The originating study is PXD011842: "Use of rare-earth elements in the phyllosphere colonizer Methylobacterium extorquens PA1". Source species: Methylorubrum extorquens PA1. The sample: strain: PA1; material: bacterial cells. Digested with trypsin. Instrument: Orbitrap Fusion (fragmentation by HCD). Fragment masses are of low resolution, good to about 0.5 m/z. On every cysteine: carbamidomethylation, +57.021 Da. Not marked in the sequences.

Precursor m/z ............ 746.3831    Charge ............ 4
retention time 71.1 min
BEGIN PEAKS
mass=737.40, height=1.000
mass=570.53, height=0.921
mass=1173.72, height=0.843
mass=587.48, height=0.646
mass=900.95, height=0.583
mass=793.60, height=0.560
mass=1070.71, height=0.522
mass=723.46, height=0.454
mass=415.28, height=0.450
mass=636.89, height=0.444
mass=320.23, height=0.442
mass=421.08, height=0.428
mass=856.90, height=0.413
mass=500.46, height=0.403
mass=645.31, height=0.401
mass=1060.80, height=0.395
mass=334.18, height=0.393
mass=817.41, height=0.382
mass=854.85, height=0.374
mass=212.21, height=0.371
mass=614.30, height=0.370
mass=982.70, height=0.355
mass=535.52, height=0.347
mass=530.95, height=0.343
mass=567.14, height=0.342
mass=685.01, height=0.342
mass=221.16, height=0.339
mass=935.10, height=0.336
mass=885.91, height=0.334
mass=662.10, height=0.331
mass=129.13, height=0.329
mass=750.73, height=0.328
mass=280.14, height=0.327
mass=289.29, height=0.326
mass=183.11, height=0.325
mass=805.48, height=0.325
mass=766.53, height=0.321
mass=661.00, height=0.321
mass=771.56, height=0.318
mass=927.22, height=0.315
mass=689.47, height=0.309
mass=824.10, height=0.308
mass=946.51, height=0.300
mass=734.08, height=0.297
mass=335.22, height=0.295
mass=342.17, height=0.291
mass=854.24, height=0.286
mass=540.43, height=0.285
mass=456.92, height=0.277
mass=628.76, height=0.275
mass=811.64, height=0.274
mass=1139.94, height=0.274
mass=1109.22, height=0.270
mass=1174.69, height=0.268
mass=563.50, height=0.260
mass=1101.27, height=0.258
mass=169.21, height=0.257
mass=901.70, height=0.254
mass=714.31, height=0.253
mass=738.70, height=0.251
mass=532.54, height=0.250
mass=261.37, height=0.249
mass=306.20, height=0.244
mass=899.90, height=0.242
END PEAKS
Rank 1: AKEAGLPVTCGVSVNNLVLNEGDIGHYR - 0.99
Mods: only the fixed ones | Molecular formula: C128H208N38O42S | Explained intensity: 27% | Bonds covered: 11 of 27 | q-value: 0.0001
Peak annotations: y4 (532.54) | y5 (645.31) | y7 (817.41) | y8 (946.51) | y9 (1060.80) | y10 (1173.72) | y15++ (856.90) | y16++ (900.95) | y20++ (1109.22) | y22+++ (805.48) | y25+++ (885.91) | b6 (570.53) | b8 (766.53) | y2-H2O (320.23) | y10 13C (1174.69)